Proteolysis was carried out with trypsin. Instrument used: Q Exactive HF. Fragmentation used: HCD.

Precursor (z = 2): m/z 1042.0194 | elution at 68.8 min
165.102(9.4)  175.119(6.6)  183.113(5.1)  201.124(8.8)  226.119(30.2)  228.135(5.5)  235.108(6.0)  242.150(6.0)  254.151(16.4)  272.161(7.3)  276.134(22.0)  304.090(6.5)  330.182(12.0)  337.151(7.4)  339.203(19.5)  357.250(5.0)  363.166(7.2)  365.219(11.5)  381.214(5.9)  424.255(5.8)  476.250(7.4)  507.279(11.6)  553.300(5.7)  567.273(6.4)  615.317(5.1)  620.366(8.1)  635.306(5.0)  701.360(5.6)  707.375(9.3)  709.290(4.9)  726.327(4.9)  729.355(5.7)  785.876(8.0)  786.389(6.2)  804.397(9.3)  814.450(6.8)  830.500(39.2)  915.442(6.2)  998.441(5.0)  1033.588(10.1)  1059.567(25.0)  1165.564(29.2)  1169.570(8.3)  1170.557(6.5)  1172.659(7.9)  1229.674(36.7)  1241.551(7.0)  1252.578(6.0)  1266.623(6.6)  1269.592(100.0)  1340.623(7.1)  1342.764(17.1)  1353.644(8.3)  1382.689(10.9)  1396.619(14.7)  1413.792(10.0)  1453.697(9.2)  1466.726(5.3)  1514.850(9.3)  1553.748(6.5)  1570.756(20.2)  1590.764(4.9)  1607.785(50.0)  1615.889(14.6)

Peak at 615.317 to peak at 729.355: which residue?
The gap amounts to 114.038; the matching residue is asparagine (N) at residue mass 114.043.

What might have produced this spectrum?
LSFQPQIPEQWNAYSFK
Probability correct: 99%
Runners-up: nothing close

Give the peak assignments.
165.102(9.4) [unassigned]  175.119(6.6) [unassigned]  183.113(5.1) [b2-H2O]  201.124(8.8) [b2]  226.119(30.2) [unassigned]  228.135(5.5) [unassigned]  235.108(6.0) [unassigned]  242.150(6.0) [unassigned]  254.151(16.4) [unassigned]  272.161(7.3) [unassigned]  276.134(22.0) [unassigned]  304.090(6.5) [unassigned]  330.182(12.0) [b3-H2O]  337.151(7.4) [unassigned]  339.203(19.5) [PQI internal]  357.250(5.0) [unassigned]  363.166(7.2) [SFQ internal]  365.219(11.5) [unassigned]  381.214(5.9) [y3]  424.255(5.8) [unassigned]  476.250(7.4) [b4]  507.279(11.6) [unassigned]  553.300(5.7) [unassigned]  567.273(6.4) [unassigned]  615.317(5.1) [y5]  620.366(8.1) [unassigned]  635.306(5.0) [y10^2]  701.360(5.6) [b6]  707.375(9.3) [unassigned]  709.290(4.9) [unassigned]  726.327(4.9) [PEQWNA internal]  729.355(5.7) [y6]  785.876(8.0) [unassigned]  786.389(6.2) [unassigned]  804.397(9.3) [y13^2]  814.450(6.8) [b7]  830.500(39.2) [unassigned]  915.442(6.2) [y7]  998.441(5.0) [unassigned]  1033.588(10.1) [unassigned]  1059.567(25.0) [unassigned]  1165.564(29.2) [unassigned]  1169.570(8.3) [unassigned]  1170.557(6.5) [unassigned]  1172.659(7.9) [unassigned]  1229.674(36.7) [unassigned]  1241.551(7.0) [unassigned]  1252.578(6.0) [y10-NH3]  1266.623(6.6) [unassigned]  1269.592(100.0) [y10]  1340.623(7.1) [unassigned]  1342.764(17.1) [unassigned]  1353.644(8.3) [unassigned]  1382.689(10.9) [y11]  1396.619(14.7) [unassigned]  1413.792(10.0) [unassigned]  1453.697(9.2) [unassigned]  1466.726(5.3) [unassigned]  1514.850(9.3) [unassigned]  1553.748(6.5) [unassigned]  1570.756(20.2) [unassigned]  1590.764(4.9) [y13-NH3]  1607.785(50.0) [y13]  1615.889(14.6) [unassigned]
Likely also present: QGLGITTAIGIGGDPIIGTTTK [z=2] - 507.279 y5, 620.366 y6, 830.500 y8, 1059.567 y11, 1172.659 y12, 1229.674 y13, 1342.764 y14, 1413.792 y15, 1514.850 y16, 1615.889 y17